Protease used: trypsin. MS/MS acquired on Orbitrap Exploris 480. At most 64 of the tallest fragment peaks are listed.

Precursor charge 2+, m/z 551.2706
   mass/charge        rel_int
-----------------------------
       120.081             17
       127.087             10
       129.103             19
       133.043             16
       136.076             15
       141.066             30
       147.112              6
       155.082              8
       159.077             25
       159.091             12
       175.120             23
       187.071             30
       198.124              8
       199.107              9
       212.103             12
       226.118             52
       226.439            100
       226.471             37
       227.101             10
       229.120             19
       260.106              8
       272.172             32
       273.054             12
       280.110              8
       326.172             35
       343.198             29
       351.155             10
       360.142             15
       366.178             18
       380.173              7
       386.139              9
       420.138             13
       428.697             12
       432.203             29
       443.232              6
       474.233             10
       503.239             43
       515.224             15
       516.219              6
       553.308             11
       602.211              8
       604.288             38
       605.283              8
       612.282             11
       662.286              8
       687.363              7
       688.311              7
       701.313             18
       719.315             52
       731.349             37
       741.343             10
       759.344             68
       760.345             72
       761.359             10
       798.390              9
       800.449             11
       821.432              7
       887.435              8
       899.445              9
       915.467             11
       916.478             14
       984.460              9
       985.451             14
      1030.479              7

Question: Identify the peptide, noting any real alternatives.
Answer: ADDGRPFPQV 99%

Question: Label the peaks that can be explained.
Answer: imm. F 120.081 | a(2) 159.077 | b(2) 187.071 | y(2)-NH3 229.120 | y(3)-NH3 326.172 | y(3) 343.198 | b(7) 2+ 380.173 | b(8) 2+ 428.697 | b(5) 515.224 | b(6) 612.282 | a(7) 731.349 | b(7)-H2O 741.343 | b(7) 759.344 | y(7) 800.449 | y(8) 915.467 | b(9) 984.460 | y(9) 1030.479

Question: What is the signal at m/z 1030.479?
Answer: At m/z 1030.479: y(9), corresponding to the last 9 residues (DDGRPFPQV), charge 1+.

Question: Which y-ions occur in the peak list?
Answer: y3, y7, y8 and y9.

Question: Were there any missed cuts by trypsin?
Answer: Zero.